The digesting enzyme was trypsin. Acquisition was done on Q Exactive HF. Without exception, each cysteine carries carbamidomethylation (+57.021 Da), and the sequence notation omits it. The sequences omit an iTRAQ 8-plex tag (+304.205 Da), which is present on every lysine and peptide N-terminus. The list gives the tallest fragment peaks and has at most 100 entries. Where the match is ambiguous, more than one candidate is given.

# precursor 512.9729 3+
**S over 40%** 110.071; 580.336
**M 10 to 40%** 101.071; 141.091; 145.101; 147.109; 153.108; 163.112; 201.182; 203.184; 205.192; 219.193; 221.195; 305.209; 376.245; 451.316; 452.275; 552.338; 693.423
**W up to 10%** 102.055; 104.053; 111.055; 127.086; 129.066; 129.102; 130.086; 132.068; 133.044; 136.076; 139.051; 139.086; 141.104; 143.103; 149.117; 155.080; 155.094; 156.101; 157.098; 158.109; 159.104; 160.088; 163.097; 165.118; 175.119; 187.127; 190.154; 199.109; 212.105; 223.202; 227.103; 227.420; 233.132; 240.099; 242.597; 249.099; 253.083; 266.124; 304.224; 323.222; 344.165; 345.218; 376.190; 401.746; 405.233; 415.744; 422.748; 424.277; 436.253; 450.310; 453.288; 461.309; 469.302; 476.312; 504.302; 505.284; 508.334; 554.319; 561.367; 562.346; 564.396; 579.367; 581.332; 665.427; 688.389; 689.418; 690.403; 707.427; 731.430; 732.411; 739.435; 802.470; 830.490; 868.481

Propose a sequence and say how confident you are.
FQIHQQK (confidence 0.99)

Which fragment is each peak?
imm Q 101.071, imm H 110.071, intact tag 305.209, b4²⁺ 415.744, y4²⁺ 422.748, a1 424.277, y1 451.316, b1 452.275, a2 552.338, y2-H2O 561.367, y2-NH3 562.346, y2 579.367, b2 580.336, a3 665.427, y3-H2O 689.418, y3-NH3 690.403, b3 693.423, y3 707.427, b4 830.490

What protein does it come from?
Prolactin regulatory element-binding protein (PREB, A0A452ECP0), residues 95 to 101; it is shared, with other genes numbering 3.

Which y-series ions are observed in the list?
y1, y2, y3 and y4.